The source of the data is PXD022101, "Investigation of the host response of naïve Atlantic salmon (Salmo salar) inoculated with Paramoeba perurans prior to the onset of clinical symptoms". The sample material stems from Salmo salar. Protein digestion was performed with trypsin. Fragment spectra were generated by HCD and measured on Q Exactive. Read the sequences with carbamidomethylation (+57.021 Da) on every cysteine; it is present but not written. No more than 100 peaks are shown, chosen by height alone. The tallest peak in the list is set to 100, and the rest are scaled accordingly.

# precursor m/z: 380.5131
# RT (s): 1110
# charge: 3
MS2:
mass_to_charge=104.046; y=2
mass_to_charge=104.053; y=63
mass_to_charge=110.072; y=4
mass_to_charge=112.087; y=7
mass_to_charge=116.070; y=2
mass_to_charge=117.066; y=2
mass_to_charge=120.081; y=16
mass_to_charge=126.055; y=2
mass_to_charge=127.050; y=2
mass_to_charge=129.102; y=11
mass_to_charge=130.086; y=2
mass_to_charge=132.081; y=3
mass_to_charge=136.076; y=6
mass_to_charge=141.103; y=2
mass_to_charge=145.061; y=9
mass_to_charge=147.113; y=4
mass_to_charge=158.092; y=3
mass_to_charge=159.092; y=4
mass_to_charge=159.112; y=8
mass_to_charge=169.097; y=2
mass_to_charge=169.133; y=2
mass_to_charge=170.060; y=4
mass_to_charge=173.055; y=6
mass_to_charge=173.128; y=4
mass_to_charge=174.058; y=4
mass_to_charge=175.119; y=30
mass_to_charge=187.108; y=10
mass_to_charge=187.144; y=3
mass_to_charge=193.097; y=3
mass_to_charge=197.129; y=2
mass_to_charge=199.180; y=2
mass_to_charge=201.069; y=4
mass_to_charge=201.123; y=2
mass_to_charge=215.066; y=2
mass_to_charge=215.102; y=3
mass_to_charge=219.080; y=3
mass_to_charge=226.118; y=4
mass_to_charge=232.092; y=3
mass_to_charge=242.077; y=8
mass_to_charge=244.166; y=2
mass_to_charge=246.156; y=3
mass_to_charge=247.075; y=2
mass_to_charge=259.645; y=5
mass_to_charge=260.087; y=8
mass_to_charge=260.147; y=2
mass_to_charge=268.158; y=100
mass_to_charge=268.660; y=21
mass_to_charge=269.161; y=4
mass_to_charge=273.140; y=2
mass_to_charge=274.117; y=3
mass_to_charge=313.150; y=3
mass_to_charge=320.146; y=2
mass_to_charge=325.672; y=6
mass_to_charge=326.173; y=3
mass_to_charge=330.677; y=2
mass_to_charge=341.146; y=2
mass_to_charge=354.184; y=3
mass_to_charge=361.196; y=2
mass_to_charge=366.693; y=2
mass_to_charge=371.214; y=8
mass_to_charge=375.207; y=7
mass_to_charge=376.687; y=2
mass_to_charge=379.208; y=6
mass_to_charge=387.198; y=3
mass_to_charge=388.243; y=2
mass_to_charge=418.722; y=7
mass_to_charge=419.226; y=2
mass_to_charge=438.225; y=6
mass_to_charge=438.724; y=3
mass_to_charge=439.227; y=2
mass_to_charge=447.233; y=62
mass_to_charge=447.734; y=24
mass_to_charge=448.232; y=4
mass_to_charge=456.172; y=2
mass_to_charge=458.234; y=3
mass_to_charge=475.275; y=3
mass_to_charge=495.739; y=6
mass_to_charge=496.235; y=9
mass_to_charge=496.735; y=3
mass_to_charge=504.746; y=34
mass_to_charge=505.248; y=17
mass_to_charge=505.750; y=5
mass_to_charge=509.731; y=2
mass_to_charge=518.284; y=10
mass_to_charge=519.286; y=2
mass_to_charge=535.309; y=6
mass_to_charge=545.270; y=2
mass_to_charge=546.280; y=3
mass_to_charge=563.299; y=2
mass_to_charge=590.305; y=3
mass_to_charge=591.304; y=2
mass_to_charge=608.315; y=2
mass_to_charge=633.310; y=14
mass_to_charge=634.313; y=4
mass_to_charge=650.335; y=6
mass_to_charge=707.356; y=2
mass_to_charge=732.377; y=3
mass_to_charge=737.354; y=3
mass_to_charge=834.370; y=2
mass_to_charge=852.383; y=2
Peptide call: MDGSVDFGRR (99%)
Formula: C46H74N16O16S
Calculated monoisotopic mass: 1138.5189 Da
Precursor mass error: -1.3 ppm
Matched intensity: 79%
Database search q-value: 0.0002
Order taken from the database: G8-R9
Annotated peaks: y1 +R at 175.12, y3 +GR at 388.24, y4 +F at 535.31, y4++ at 268.16, y5 +D at 650.34, y5++ at 325.67, y6++ +V at 375.21, y7++ +S at 418.72, y8++ +G at 447.23, y9++ +D at 504.75, b2 +MD at 247.08, y1-NH3 at 158.09, y3-NH3 at 371.21, y4-NH3 at 518.28, y4-NH3++ at 259.65, y5-NH3 at 633.31, y6-NH3 at 732.38, y6-NH3++ at 366.69, y8-H2O++ at 438.23, y9-H2O++ at 495.74, y9-NH3++ at 496.24, a2 at 219.08, GS-CO internal at 117.07, GS-H2O internal at 127.05, GS internal at 145.06, SV-CO internal at 159.11, SV-H2O internal at 169.10, DG internal at 173.06, SV internal at 187.11, VD internal at 215.10, DGS-H2O internal at 242.08, DGS internal at 260.09, FGR internal at 361.20, imm(M) at 104.05, imm(R-NH3) at 112.09, imm(F) at 120.08, y4-NH3++ isotope at 260.15, y4++ isotope at 268.66, y4++ 2nd isotope at 269.16, y5++ isotope at 326.17, y7++ isotope at 419.23, y8-H2O++ isotope at 438.72, y8-H2O++ 2nd isotope at 439.23, y8++ isotope at 447.73, y8++ 2nd isotope at 448.23, y9-NH3++ isotope at 496.74, y9++ isotope at 505.25, y9++ 2nd isotope at 505.75, y4-NH3 isotope at 519.29, y5-NH3 isotope at 634.31